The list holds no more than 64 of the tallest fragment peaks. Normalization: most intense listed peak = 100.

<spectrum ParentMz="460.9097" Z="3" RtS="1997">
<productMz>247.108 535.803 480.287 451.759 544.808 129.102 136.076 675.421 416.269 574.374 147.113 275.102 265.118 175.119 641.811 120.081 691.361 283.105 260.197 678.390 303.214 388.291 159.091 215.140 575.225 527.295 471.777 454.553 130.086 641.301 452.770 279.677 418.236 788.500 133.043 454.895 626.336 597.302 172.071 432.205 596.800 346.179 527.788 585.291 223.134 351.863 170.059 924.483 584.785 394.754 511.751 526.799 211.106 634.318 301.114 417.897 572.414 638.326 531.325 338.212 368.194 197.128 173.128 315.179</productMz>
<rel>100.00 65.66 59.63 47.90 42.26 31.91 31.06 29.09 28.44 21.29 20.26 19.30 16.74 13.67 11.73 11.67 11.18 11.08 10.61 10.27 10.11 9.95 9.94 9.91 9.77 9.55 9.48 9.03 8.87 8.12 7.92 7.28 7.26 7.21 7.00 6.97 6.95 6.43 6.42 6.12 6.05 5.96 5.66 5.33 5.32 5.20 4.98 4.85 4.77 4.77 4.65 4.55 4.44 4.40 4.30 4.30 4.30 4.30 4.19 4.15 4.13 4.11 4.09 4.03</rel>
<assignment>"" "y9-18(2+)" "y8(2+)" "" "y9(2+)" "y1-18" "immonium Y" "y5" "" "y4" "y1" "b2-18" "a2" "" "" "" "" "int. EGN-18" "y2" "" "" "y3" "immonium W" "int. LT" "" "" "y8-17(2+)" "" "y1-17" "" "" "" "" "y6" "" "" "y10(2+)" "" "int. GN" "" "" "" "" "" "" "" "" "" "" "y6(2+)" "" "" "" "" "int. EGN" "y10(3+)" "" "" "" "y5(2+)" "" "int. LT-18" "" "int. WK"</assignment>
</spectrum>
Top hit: EYEGNLTWKIK
Estimated confidence: confident
Molecular formula: C64H97N15O19
Calculated mass: 1379.7085 Da
Intensity explained: 52%
Bonds covered: 9 of 10
Observed mass: 1379.707 Da

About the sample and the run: Tandem mass spectra were obtained by HCD. Origin: chemical peptide synthesis.